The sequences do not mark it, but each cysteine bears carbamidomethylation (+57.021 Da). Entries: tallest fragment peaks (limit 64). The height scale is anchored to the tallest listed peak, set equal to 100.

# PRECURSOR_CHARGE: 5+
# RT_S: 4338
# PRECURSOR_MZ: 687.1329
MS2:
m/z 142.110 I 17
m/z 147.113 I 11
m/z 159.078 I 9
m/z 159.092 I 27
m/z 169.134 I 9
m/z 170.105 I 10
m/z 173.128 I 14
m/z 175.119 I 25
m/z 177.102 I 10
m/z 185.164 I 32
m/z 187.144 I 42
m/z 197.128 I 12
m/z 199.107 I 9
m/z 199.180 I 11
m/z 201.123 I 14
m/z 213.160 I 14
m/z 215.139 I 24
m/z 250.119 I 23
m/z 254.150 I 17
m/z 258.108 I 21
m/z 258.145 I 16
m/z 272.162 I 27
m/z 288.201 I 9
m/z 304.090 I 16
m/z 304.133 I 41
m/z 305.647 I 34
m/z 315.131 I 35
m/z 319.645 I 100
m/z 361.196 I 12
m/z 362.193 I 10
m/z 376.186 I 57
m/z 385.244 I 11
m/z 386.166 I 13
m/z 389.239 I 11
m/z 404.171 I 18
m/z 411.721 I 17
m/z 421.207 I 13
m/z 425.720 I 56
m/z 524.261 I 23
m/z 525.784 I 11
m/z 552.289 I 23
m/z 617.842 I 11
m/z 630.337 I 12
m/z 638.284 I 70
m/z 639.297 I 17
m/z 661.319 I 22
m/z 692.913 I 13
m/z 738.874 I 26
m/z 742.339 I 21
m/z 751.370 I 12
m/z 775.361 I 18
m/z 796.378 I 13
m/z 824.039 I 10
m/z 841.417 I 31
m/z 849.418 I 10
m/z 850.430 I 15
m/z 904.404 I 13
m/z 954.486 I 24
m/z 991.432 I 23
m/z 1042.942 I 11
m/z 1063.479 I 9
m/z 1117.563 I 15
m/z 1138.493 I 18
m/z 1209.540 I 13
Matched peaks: int(SA) at 159.078, W immonium at 159.092, int(LS-CO) at 173.128, y1 at 175.119, int(LV-CO) at 185.164, int(LS) at 201.123, int(LV) at 213.160, int(LSA-H2O) at 254.150, int(LSA) at 272.162, b5(2+) at 319.645, y2 at 361.196, b6(2+) at 376.186, int(LSAL) at 385.244, b3-H2O at 386.166, b3 at 404.171, b7(2+) at 425.720, y3 at 524.261, b9(2+) at 525.784, b10-H2O(2+) at 552.289, b11(2+) at 617.842, b5 at 638.284, y4 at 661.319, b6 at 751.370, y5 at 775.361, b7 at 850.430, y6 at 904.404, y7 at 991.432, y17(2+) at 1042.942, y8 at 1138.493, y9 at 1209.540
Potential peptides:
1) RCSPHLVLSALLSDNHSATYAFSENHYWR	0.99
Formula: C152H223N45O45S
Calculated mass: 3430.6265 Da
Error: +0.5 ppm
Explained intensity: 55%
Source protein: Hemopexin (HPX, Q3SZV7)
Position in protein: 249-277

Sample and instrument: Sample from Bos taurus. Sample details: material: anterior pituitary; time: 21 weeks of age. Protease: trypsin. Peptides were fragmented with HCD and the spectra were recorded on Q Exactive HF.